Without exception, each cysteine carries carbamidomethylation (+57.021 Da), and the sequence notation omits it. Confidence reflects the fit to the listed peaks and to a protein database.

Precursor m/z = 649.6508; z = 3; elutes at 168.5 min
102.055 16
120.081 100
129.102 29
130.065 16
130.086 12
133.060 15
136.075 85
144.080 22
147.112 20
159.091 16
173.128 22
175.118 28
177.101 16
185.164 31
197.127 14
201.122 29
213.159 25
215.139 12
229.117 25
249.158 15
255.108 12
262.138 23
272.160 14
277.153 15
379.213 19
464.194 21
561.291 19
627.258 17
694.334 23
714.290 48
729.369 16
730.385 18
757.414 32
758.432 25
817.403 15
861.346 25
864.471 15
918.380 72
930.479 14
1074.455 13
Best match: VLYLESPAGVGFSYSDDK
Chance of being right: 99%
Formula: C89H131N19O30
Calculated mass: 1945.9309 Da
Matched intensity: 58%
Source protein: Lysosomal protective protein (CTSA, P10619)
Taxon: Homo sapiens
Labelled peaks: {"120.081": "immonium F", "136.075": "immonium Y", "918.380": "y8", "714.290": "y6", "185.164": "a2", "129.102": "y1-H2O", "213.159": "b2", "861.346": "y7", "262.138": "y2", "464.194": "y4", "147.112": "y1", "627.258": "y5", "102.055": "immonium E", "277.153": "int(LY)", "249.158": "int(LY-CO)", "930.479": "b9", "1074.455": "y10", "130.086": "y1-NH3"}

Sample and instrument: Organism(s): Homo sapiens. Sample conditions: material: colorectal tissue, microdissected cells (FFPE); clinical group: normal mucosa. Fragmentation was done with HCD.